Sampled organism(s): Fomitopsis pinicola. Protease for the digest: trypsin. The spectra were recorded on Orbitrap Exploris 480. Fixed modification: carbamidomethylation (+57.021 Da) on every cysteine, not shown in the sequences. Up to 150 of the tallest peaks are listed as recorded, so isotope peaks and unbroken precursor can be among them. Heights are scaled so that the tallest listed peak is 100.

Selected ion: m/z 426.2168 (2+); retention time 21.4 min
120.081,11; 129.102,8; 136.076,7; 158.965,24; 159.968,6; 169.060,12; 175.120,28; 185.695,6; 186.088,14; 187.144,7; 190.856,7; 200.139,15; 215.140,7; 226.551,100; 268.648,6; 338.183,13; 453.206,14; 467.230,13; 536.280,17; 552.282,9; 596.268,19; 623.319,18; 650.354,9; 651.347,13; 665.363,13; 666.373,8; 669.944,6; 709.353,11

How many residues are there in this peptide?
7 amino acid residues.

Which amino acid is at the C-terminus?
Arginine [R].

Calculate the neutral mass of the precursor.
Using (m/z − 1.00728) × 2, the mass is 850.419 Da.

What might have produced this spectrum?
AALEEYR (99%)

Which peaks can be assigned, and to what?
mz,ion
136.076,imm(Y)
175.120,y1
338.183,y2
467.230,y3
596.268,y4
709.353,y5